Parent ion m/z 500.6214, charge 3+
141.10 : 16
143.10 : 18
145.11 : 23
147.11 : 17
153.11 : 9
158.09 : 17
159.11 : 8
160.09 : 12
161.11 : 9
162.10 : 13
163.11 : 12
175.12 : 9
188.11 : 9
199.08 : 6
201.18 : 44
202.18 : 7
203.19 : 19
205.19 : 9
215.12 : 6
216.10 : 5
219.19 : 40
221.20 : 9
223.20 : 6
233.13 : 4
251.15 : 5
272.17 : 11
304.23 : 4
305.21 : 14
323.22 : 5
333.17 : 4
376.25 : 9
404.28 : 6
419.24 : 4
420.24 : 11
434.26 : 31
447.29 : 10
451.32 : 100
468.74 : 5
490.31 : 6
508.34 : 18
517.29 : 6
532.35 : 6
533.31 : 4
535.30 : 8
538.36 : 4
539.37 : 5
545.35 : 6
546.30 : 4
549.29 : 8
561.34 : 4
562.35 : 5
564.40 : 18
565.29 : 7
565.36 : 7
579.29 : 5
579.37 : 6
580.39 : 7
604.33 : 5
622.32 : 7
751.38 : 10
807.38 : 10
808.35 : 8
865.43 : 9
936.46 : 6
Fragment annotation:
- y1+, 451.32
- y2+, 564.40
- b1+, 434.26
- b4+, 751.38
- b5+, 865.43
- b6+, 936.46
- b2-H2O+, 517.29
- intact tag, 305.21
Possible peptides: {"[+304.2054]-ETSENALK[+304.2054]": 0.99}
Mass error: -1.9 ppm
Share of listed intensity explained: 27%
Bond coverage: 5 of 7
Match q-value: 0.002
From protein: Heat shock 70 kDa protein 4L (HSPA4L, O95757)
Location: 127-134
Organism: Homo sapiens
Observed mass: 1498.842 Da
Order not shown by the fragments: T2-E4

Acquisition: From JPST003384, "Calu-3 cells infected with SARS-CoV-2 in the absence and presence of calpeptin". The sample analysed here came from Homo sapiens. Cell lysate proteins digested and fractionated (apparently cation exchange, CEX fractions); 85 min LC gradient on a TripleTOF 5600. The sample: strain: Calu-3; material: cells. The peptides result from digestion with trypsin. The instrument used was TripleTOF 5600.